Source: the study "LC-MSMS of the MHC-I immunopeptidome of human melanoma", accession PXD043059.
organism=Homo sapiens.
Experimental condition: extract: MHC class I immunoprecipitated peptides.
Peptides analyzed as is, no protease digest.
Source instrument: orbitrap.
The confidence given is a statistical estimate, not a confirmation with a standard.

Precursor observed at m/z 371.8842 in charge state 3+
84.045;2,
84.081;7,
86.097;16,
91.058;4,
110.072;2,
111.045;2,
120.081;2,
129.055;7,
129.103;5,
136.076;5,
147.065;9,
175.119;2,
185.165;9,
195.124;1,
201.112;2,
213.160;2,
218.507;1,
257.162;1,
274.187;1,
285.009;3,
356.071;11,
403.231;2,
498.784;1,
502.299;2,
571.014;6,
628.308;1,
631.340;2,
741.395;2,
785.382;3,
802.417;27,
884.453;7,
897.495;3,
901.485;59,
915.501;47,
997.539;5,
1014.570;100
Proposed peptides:
1. VLNREVERV | near certain, 99%
Monoisotopic mass: 1112.6302 Da; Error: +0.5 ppm; Cleavages seen: 7 of 8; From protein: TNF receptor-associated factor 2 (TRAF2, Q12933); Protein positions: 288-296; Precursor neutral mass: 1112.631 Da; Order not shown by the fragments: N3-R4
Peak annotations: 84.045 = imm. E-H2O, 86.097 = imm. L/I, 185.165 = a2, 213.160 = b2, 257.162 = y2-NH3, 274.187 = y2, 403.231 = y3, 498.784 = b8(2+), 502.299 = y4, 631.340 = y5, 884.453 = y7-NH3, 901.485 = y7, 997.539 = y8-NH3, 1014.570 = y8